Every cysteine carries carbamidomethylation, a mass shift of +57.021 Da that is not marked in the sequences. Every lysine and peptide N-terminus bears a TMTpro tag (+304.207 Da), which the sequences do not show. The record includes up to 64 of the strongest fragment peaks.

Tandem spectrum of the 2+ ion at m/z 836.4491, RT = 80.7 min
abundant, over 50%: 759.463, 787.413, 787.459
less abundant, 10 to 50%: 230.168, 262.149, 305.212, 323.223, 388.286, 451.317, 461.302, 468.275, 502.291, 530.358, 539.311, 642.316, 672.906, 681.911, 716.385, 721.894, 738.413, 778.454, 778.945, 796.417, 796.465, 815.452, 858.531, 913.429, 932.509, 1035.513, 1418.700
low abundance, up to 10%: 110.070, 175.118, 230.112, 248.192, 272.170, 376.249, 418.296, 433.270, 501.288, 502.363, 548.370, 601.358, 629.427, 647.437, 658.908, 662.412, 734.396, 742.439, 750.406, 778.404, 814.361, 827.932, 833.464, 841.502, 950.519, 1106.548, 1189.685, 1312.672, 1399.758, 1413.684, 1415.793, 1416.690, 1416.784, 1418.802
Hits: {"AGS(ph)VDVPKPN": 0.99}
Modifications: phosphorylation on S3
Monoisotopic mass: 1670.8890 Da
Mass error: -3.2 ppm
Share of listed intensity explained: 42%
Bond coverage: 6 of 9
Measured neutral mass: 1670.884 Da
Order not shown by the fragments: S3-D5, P9-N10
Matched peaks:
230.11 y2
662.41 y3
759.46 y4
858.53 y5
376.25 b1
433.27 b2
814.36 b5
913.43 b6
721.89 b8(2+)
742.44 y4-17
841.50 y5-17
502.29 b3-98
601.36 b4-98
716.39 b5-98
815.45 b6-98
672.91 b8-98(2+)
787.46 p-98(2+)
827.93 p-17(2+)
629.43 int(VPK)
305.21 whole tag

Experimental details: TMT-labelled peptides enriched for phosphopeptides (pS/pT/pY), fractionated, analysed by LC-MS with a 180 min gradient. Sample conditions: fraction: 6. Digestion was done with trypsin. The fragmentation method was HCD.